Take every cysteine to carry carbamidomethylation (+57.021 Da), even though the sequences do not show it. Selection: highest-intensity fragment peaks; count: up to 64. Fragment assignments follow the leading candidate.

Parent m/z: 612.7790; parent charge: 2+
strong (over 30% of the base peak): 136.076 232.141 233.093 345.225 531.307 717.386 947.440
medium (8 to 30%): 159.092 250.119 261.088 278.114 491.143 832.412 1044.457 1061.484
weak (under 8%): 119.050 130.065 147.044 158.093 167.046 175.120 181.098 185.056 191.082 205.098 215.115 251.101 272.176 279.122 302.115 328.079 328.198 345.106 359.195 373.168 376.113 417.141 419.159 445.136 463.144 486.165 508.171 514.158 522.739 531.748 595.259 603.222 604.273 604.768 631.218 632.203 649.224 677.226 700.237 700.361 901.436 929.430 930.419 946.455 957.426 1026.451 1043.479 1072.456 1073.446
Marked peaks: 175.120 y1, 232.141 y2, 345.225 y3, 531.307 y4, 717.386 y5, 359.195 y5^2, 832.412 y6, 947.440 y7, 1061.484 y8, 278.114 b2, 508.171 b4, 158.093 y1-17, 215.115 y2-17, 328.198 y3-17, 700.361 y5-17, 929.430 y7-18, 930.419 y7-17, 1043.479 y8-18, 1044.457 y8-17, 261.088 b2-17, 376.113 b3-17, 491.143 b4-17, 677.226 b5-17, 250.119 a2, 302.115 int DW, 345.106 int NN(+0.98)D, 373.168 int WW, 417.141 int N(+0.98)DW, 603.222 int N(+0.98)DWW, 136.076 imm Y, 159.092 imm W
Candidate: YNN(+0.98)DWWIGR (0.99)
Modified residues: deamidation on N3
Theoretical neutral mass: 1223.5360 Da
Precursor mass error: +6.1 ppm
Explained intensity: 83%
Residues whose order the peaks leave open: none

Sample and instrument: Biological source: Homo sapiens. Proteolysis was carried out with trypsin. Precursor fragmentation: HCD.